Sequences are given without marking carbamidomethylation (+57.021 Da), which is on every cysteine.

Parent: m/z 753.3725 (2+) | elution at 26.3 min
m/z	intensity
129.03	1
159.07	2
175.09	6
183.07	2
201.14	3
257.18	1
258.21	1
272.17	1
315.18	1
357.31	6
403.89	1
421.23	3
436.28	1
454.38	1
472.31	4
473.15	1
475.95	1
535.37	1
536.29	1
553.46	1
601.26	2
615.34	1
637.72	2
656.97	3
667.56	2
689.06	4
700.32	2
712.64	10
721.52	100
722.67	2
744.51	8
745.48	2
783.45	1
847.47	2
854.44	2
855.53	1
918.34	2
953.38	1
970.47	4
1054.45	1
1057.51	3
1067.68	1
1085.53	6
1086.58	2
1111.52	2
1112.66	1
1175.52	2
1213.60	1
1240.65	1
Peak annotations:
- y1 +R, 175.09
- y3 +M[+15.9949]V, 421.23
- y4 +D, 536.29
- y13 2+, 689.06
- b2 +EA, 201.14
- b5 +IGT, 472.31
- b10, 970.47
- b11 +D, 1085.53
- a11, 1057.51
- prec-H2O 2+, 744.51
- b5 isotope, 473.15
- b11 isotope, 1086.58
Proposed peptides:
1) EAIGTVAGRDDM[+15.9949]VR: firm, 99%
Calculated monoisotopic mass: 1504.7304 Da | Matched intensity: 21% | Bonds covered: 6 of 13 | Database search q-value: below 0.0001 | Measured neutral mass: 1504.730 Da

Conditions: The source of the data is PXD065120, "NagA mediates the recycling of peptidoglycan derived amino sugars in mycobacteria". In terms of species, the sample is from Mycolicibacterium smegmatis. Sample conditions: material: whole cells; medium: Middlebrook 7H9; time: mid-exponential phase (OD600 0.8); genotype: nagA deletion mutant. enzyme=trypsin. Tandem mass spectra were obtained on Orbitrap Fusion. Fragment masses are of low resolution, good to about 0.5 m/z.